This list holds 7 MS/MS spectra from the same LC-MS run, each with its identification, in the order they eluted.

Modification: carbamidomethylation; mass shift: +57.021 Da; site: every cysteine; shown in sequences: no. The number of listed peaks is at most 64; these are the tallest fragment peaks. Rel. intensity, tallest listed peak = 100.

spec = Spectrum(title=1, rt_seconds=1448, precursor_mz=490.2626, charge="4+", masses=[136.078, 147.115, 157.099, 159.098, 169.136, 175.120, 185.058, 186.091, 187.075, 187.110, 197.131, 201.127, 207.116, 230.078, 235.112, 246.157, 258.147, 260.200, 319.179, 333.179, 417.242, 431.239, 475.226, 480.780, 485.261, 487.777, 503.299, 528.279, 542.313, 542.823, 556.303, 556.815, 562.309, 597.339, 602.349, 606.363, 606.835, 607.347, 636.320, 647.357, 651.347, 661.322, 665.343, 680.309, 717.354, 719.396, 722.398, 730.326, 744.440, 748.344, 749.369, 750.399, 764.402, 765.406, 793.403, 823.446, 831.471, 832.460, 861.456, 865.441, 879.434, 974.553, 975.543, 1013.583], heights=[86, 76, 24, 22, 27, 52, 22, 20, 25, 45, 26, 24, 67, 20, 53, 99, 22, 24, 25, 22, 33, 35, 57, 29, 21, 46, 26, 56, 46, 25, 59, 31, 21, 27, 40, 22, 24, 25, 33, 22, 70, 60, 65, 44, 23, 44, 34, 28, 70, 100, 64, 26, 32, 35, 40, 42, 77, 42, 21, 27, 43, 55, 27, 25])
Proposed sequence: ERLEHPVLHVSWNDAR
Conf.: firm
Alternatives: nothing close
Modifications: none
Intensity explained: 31%
Neutral mass: 1957.021 Da
Matched peaks: {"175.120": "y1", "246.157": "y2", "333.179": "b5(2+)", "431.239": "b7(2+)", "475.226": "y4", "487.777": "b8(2+)", "528.279": "b4", "556.303": "b9(2+)", "597.339": "b10-17(2+)", "661.322": "y5", "665.343": "b5", "730.326": "y6-18", "748.344": "y6", "861.456": "b7", "974.553": "b8"}

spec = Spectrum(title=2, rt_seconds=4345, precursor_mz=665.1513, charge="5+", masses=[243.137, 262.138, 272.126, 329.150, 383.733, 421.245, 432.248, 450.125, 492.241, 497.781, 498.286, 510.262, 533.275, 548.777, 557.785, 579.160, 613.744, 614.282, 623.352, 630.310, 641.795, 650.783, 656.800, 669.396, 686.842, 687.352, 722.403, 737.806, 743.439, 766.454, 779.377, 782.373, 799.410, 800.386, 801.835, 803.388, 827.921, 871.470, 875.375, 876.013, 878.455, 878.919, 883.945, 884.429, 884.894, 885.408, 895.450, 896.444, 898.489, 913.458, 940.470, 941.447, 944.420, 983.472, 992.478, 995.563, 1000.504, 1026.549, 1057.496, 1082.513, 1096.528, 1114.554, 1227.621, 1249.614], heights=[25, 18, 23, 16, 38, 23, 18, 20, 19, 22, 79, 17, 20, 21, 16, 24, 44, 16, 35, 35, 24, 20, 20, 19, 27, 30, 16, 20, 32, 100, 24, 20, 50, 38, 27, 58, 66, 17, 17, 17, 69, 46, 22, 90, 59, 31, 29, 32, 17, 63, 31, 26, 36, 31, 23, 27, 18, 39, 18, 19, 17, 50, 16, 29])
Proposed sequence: YQGHVGASLIVGGVDLTGPQLYGVHPHGSYSR
Conf.: good
Alternatives: nothing close
Modifications: none
Intensity explained: 34%
Neutral mass: 3320.720 Da
Matched peaks: {"272.126": "internal-GVD", "329.150": "internal-GGVD", "533.275": "y14(3+)", "548.777": "y10(2+)", "630.310": "y11(2+)", "686.842": "y12(2+)", "782.373": "b8-18", "799.410": "y14(2+)", "800.386": "b8", "803.388": "y7", "827.921": "y15(2+)", "878.455": "y16(2+)", "895.450": "b9-18", "896.444": "b9-17", "913.458": "b9", "983.472": "y18-18(2+)", "992.478": "y18(2+)", "1026.549": "b10", "1096.528": "y10"}

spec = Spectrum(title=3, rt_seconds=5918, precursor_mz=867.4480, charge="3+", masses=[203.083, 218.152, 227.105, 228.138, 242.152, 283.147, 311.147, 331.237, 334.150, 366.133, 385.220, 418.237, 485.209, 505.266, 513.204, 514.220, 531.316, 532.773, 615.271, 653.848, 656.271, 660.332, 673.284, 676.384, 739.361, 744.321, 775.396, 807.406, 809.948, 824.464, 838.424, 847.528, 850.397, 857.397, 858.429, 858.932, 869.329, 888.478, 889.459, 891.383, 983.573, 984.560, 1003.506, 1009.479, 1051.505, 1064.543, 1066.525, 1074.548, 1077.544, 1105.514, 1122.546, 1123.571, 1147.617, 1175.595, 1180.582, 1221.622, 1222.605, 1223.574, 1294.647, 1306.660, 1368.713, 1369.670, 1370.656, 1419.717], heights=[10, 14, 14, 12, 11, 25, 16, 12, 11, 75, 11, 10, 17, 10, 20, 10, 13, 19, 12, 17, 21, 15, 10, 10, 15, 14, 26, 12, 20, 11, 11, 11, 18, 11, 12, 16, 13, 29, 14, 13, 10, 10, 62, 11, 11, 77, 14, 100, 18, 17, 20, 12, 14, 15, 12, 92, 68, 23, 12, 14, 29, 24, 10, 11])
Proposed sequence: AMIPGDHSSIIIDSVPEVSFSPSSK
Conf.: good
Alternatives: nothing close
Modifications: none
Intensity explained: 15%
Neutral mass: 2599.322 Da
Matched peaks: {"203.083": "b2", "418.237": "y4", "505.266": "y5", "532.773": "y10(2+)", "739.361": "y7", "838.424": "y8", "1009.479": "b10", "1064.543": "y10", "1122.546": "b11", "1419.717": "b14-18"}

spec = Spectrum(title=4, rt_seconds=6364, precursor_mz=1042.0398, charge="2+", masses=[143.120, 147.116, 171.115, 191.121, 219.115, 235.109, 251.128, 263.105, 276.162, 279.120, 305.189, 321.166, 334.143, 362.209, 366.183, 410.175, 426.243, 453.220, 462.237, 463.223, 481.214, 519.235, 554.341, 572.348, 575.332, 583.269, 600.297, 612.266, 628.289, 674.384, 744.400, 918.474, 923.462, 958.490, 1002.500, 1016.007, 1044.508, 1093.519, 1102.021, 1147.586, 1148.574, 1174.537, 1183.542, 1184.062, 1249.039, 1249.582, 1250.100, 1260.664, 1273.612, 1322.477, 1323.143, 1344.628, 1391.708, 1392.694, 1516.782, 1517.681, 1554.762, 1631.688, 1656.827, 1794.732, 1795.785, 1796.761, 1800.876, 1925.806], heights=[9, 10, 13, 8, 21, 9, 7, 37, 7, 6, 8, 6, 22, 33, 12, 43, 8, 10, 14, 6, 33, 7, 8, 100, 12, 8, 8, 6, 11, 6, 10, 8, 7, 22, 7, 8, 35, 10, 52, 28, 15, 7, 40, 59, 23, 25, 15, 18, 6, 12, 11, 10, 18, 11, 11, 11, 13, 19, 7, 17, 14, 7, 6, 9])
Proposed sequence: AVIGSTYMLTQDEVLWEK
Conf.: good
Alternatives: nothing close
Modifications: none
Intensity explained: 16%
Neutral mass: 2082.065 Da
Matched peaks: {"143.120": "a2", "147.116": "y1", "171.115": "b2", "276.162": "y2", "462.237": "y3", "575.332": "y4", "674.384": "y5", "918.474": "y7", "1147.586": "b11-18", "1148.574": "b11-17", "1260.664": "y10", "1391.708": "y11", "1554.762": "y12"}

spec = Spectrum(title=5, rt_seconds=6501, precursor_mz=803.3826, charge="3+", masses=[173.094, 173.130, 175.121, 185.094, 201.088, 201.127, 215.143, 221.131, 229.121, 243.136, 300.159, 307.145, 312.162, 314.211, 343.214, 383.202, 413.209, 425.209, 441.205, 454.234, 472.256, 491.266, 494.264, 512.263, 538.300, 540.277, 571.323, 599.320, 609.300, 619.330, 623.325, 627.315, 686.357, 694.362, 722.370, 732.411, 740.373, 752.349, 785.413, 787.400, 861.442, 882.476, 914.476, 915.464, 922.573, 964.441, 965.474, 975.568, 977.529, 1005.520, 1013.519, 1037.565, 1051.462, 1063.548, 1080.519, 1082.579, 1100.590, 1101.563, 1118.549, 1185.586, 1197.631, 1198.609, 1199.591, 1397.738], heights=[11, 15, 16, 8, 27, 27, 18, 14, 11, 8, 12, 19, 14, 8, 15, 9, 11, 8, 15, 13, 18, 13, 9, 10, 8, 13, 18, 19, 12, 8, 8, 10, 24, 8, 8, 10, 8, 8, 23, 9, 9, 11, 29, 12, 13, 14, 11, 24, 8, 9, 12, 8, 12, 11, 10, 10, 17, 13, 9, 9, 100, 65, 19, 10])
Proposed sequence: YGGFLLASYDEDSEELQAICK
Conf.: good
Alternatives: nothing close
Modifications: only the fixed ones
Intensity explained: 6%
Neutral mass: 2407.126 Da
Matched peaks: {"307.145": "y2", "491.266": "y4", "619.330": "y5", "732.411": "y6", "861.442": "y7"}

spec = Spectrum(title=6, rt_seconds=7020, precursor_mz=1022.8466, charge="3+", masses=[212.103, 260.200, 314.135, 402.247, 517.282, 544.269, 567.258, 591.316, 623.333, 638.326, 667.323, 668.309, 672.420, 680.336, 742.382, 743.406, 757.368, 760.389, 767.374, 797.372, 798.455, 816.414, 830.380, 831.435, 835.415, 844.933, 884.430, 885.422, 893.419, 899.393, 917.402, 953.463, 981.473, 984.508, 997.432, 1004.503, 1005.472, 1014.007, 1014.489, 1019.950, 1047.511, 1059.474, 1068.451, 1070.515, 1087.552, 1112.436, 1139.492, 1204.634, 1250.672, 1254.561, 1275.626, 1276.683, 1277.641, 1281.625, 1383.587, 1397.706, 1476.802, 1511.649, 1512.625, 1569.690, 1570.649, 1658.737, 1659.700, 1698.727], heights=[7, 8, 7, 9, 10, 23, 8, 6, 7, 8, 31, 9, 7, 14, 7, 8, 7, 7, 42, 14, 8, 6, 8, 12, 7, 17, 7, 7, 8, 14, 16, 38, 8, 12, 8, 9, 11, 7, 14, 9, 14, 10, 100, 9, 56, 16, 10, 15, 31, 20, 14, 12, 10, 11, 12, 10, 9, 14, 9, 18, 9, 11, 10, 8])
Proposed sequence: KFISDKDASIVGFFDDSFSEAHSEFLK
Conf.: good
Alternatives: nothing close
Modifications: none
Intensity explained: 15%
Neutral mass: 3065.518 Da
Matched peaks: {"260.200": "y2", "591.316": "b5", "623.333": "y5", "742.382": "y6-18", "760.389": "y6", "816.414": "b7-18", "831.435": "y7", "884.430": "b16-18(2+)", "893.419": "y24(3+)", "1047.511": "y9", "1204.634": "b11", "1281.625": "y11", "1511.649": "y13", "1658.737": "y14"}

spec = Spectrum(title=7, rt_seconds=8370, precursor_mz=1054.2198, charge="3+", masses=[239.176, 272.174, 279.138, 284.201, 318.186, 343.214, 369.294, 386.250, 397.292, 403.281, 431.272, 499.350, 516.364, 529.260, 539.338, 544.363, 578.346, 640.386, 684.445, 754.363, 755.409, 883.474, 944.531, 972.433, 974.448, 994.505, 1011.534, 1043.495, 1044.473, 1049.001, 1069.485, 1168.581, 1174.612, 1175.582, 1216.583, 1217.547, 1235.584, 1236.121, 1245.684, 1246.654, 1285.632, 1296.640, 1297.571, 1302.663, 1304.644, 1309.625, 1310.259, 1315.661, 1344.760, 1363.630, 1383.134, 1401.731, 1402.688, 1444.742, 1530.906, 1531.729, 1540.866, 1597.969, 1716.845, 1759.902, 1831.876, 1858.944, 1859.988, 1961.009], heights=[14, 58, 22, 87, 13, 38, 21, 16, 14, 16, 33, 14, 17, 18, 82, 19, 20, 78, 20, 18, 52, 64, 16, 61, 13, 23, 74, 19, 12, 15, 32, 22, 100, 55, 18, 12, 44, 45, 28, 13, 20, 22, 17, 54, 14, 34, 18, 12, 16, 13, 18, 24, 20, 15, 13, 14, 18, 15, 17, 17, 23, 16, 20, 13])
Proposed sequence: LGLLFFPYLHQDWEVQYQQDTPVAPR
Conf.: firm
Alternatives: nothing close
Modifications: none
Intensity explained: 54%
Neutral mass: 3159.638 Da
Matched peaks: {"272.174": "y2", "284.201": "b3", "343.214": "y3", "397.292": "b4", "431.272": "internal-GLLF", "539.338": "y5", "544.363": "b5", "640.386": "y6", "754.363": "internal-PYLHQD", "755.409": "y7", "883.474": "y8", "994.505": "y9-17", "1011.534": "y9", "1049.001": "y17(2+)", "1174.612": "y10", "1235.584": "y20(2+)", "1285.632": "y11-17", "1302.663": "y11", "1401.731": "y12", "1716.845": "y14", "1759.902": "b14", "1831.876": "y15", "1858.944": "b15"}

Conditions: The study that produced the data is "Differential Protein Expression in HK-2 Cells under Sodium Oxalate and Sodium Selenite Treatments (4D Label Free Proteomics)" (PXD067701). Organism: Homo sapiens. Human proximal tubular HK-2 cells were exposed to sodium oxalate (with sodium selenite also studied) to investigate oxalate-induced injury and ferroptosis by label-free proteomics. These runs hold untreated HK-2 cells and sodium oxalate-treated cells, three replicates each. Digestion enzyme: trypsin. Instrument: Q Exactive; fragmentation: HCD.